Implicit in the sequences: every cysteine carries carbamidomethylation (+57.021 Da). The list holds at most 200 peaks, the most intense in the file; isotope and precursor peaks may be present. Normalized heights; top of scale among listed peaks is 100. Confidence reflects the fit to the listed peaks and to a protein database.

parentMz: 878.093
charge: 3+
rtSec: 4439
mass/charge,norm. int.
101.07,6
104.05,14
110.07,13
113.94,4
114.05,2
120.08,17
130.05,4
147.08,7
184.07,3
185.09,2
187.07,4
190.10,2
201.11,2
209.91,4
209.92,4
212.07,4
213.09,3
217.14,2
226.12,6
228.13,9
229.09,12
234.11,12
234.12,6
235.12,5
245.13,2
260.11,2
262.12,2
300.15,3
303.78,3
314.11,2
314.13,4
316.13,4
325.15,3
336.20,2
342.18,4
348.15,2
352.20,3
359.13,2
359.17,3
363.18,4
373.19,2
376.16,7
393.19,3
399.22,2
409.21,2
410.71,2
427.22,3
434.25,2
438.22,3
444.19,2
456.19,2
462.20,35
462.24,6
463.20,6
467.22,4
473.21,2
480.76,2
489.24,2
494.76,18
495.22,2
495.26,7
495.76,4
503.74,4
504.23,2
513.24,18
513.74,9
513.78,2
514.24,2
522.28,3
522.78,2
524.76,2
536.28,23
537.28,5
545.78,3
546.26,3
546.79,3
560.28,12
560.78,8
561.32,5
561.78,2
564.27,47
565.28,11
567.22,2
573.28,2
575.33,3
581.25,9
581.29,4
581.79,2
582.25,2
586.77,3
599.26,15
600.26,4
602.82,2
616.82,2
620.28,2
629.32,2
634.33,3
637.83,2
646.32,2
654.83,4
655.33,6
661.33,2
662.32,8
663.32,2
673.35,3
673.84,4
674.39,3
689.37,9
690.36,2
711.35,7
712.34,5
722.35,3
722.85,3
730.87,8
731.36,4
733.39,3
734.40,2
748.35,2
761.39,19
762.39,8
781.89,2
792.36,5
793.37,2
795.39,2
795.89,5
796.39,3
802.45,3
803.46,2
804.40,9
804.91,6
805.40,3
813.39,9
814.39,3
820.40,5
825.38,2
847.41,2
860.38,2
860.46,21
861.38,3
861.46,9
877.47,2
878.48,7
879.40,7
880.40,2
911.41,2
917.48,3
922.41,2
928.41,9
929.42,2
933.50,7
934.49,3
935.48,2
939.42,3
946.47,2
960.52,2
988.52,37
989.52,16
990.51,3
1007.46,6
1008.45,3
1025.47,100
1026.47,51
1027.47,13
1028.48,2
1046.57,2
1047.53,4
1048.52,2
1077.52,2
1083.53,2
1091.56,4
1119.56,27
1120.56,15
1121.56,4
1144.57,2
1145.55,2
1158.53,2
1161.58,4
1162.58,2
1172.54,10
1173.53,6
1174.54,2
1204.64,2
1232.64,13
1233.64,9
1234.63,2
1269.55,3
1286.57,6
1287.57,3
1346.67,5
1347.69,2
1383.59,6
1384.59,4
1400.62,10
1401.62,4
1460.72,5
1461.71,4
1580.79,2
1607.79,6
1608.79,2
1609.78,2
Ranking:
1. ADLPQHVVQMLNNFPDTLHPMSQ (near certain)
Elemental formula: C115H178N32O35S2
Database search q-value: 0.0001
Protein: Citrate synthase (LOC116294454, A0A6P8HZ75)
Location: 153-175
Peptide ends: one end was not made by the enzyme
Fragment assignments:
1025.47: y9
1026.47: y9+i
564.27: int. PDTLH
988.52: b9
462.20: y4
1119.56: b10
860.46: b8
761.39: b7
494.76: b9^2
513.24: y9^2
120.08: Imm-F
989.52: b9+i
1120.56: b10+i
599.26: y5
104.05: Imm-M
1027.47: y9+2i
1232.64: b11
110.07: Imm-H
560.28: b10^2
229.09: int. NN
234.11: y2
565.28: int. PDTLH+i
1172.54: y10
1400.62: y12
813.39: y7
581.25: y5-H2O
804.40: b14^2
928.41: y8
861.46: b8+i
689.37: int. PQHVVQ
228.13: int. VQ
513.74: y9^2+i
1233.64: b11+i
730.87: b13^2
662.32: b6
762.39: b7+i
560.78: b10^2+i
147.08: y1
495.26: b9^2+i
376.16: int. NNF
234.12: int. NF-CO
1607.79: b14
463.20: y4+i
101.07: Imm-Q
226.12: int. PQ
1286.57: y11
462.24: int. PQHV
1173.53: y10+i
1007.46: y9-H2O
1383.59: y12-NH3
804.91: b14^2+i
1346.67: b12
795.89: b14-NH3^2
235.12: int. HP
1460.72: b13
712.34: y6
314.13: int. PDT
673.84: b12^2
187.07: b2
1384.59: y12-NH3+i
130.05: y1-NH3
1401.62: y12+i
600.26: y5+i
1121.56: b10+2i
363.18: int. PQH
467.22: int. DTLH
1091.56: a10
342.18: int. LNN
495.76: b9^2+2i
316.13: int. PMS
1461.71: b13+i
359.17: int. VQM
300.15: b3
634.33: a6
1008.45: y9-H2O+i
427.22: int. PDTL
733.39: a7
586.77: y10^2
1287.57: y11+i
722.85: b13-NH3^2+i
814.39: y7+i
352.20: int. TLH
213.09: int. PD
1269.55: y11-NH3
796.39: b14-NH3^2+i
722.35: b13-NH3^2
245.13: int. ML
661.33: int. PDTLHP
1028.48: y9+3i
489.24: int. LNNF
929.42: y8+i
616.82: b11^2
690.36: int. PQHVVQ+i
262.12: int. NF
514.24: y9^2+2i
217.14: int. ML-CO
473.21: int. MLNN
1608.79: b14+i
336.20: int. HVV
1158.53: y20-NH3^2
185.09: int. PD-CO
260.11: int. QM
444.19: y4-H2O
504.23: y9-H2O^2
1234.63: b11+2i
1174.54: y10+2i
582.25: y5-H2O+i
373.19: int. QML
1609.78: b14+2i
1204.64: a11
1077.52: b19-NH3^2
960.52: a9
734.40: a7+i
748.35: y13-H2O^2
663.32: b6+i

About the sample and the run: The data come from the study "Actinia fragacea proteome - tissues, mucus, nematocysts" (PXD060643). The sample was taken from Actinia fragacea. Experimental condition: extract: SDT buffer protein extract, trypsin digest. The digestion used trypsin. Instrument and fragmentation method: Q Exactive HF, HCD.